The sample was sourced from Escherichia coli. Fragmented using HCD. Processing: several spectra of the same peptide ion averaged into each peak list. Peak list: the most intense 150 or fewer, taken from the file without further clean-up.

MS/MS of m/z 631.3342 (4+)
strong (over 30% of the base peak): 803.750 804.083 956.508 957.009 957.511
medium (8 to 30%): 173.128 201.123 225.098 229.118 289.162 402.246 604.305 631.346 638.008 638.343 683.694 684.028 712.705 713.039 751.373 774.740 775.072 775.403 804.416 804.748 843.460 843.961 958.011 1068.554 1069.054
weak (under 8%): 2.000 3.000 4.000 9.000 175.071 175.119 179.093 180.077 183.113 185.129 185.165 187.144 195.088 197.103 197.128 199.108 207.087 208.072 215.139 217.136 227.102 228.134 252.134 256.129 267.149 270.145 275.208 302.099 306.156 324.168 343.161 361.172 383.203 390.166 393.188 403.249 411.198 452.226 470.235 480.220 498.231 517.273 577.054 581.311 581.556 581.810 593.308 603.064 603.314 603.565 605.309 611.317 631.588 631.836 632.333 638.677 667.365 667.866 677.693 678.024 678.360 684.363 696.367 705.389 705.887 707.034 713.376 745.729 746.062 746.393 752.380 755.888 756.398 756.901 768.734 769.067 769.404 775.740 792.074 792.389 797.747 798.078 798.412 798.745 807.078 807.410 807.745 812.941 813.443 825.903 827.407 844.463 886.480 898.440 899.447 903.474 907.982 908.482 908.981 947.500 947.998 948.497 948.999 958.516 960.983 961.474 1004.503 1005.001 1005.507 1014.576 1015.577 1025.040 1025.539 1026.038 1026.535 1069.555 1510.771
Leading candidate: LSSVSHPEYIGRVAKFFSDIGGR
P(correct): 99%
Other candidates: none
Elemental formula: C114H176N32O33
Calculated monoisotopic mass: 2521.3078 Da
Protein match: Uncharacterized protein YbiB (ybiB, P30177)
Stretches of unproven order: Y9-I10, G11-K15
Fragment matches: 175.12 is y1; 289.16 is y3; 402.25 is y4; 517.27 is y5; 604.31 is y6; 751.37 is y7; 898.44 is y8; 705.39 is y13^2+; 843.46 is y15^2+; 907.98 is y16^2+; 956.51 is y17^2+; 638.01 is y17^3+; 1025.04 is y18^2+; 683.69 is y18^3+; 1068.55 is y19^2+; 712.71 is y19^3+; 745.73 is y20^3+; 774.74 is y21^3+; 581.31 is y21^4+; 803.75 is y22^3+; 603.06 is y22^4+; 201.12 is b2; 611.32 is b6; 812.94 is b15^2+; 886.48 is b16^2+; 947.50 is y17-18^2+; 948.00 is y17-17^2+; 183.11 is b2-18; 270.15 is b3-18; 593.31 is b6-18; 173.13 is a2; 175.07 is int SS; 197.10 is int SH-28; 199.11 is int PE-28; 207.09 is int SH-18; 225.10 is int SH; 227.10 is int PE; 228.13 is int IGG; 229.12 is int DI; 306.16 is int VSH-18; 324.17 is int VSH; 343.16 is int DIGG; 361.17 is int SSVS; 390.17 is int PEY; 411.20 is int SVSH; 403.25 is y4 M+1; 581.56 is y21^4+ M+1; 581.81 is y21^4+ M+2; 603.31 is y22^4+ M+1; 603.57 is y22^4+ M+2; 605.31 is y6 M+1; 638.34 is y17^3+ M+1; 638.68 is y17^3+ M+2; 684.03 is y18^3+ M+1; 684.36 is y18^3+ M+2; 705.89 is y13^2+ M+1; 713.04 is y19^3+ M+1; 713.38 is y19^3+ M+2; 746.06 is y20^3+ M+1; 746.39 is y20^3+ M+2; 752.38 is y7 M+1; 775.07 is y21^3+ M+1; 775.40 is y21^3+ M+2; 775.74 is y21^3+ M+3; 804.08 is y22^3+ M+1; 804.42 is y22^3+ M+2; 804.75 is y22^3+ M+3; 813.44 is b15^2+ M+1; 843.96 is y15^2+ M+1; 844.46 is y15^2+ M+2; 899.45 is y8 M+1; 908.48 is y16^2+ M+1; 908.98 is y16^2+ M+2; 948.50 is y17-17^2+ M+1; 949.00 is y17-17^2+ M+2; 957.01 is y17^2+ M+1; 957.51 is y17^2+ M+2; 958.01 is y17^2+ M+3; 1025.54 is y18^2+ M+1; 1026.04 is y18^2+ M+2; 1026.54 is y18^2+ M+3; 1069.05 is y19^2+ M+1; 1069.56 is y19^2+ M+2